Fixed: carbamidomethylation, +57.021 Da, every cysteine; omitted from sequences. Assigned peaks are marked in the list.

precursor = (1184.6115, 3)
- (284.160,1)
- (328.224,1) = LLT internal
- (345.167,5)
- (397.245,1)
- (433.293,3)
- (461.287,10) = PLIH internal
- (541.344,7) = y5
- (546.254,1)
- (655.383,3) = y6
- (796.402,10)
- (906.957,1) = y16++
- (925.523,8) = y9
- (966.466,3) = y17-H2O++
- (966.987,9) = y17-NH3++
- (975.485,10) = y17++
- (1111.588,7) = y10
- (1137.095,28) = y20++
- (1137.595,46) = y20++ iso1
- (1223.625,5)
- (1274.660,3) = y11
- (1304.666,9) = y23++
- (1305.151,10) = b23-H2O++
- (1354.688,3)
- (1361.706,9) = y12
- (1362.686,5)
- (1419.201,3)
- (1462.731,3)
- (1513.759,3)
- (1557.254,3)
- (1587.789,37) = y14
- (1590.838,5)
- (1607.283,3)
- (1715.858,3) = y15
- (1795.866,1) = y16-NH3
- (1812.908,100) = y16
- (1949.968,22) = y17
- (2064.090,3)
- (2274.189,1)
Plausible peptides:
  ILLTSTSEVYGDPLIHPQPESYWGNVNPIGVR	90%
Modifications: none
Monoisotopic mass: 3550.8096 Da
Precursor mass error: +0.9 ppm
Intensity explained: 85%
Bond coverage: 12 of 31
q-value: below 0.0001
Measured neutral mass: 3550.813 Da

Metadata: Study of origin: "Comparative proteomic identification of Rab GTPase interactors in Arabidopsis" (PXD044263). Sample origin: Arabidopsis thaliana. The sample: strain: Col-0; material: roots; treatment: naphthyl acetic acid; dose: 5 µM; time: 3 days after treatment (17 days growth); medium: 0.3x Murashige and Skoog, 1% sucrose, liquid; extract: anti-GFP co-immunoprecipitation of crosslinked microsomes. Protein cleavage by trypsin. The experiment used Q Exactive as its mass spectrometer.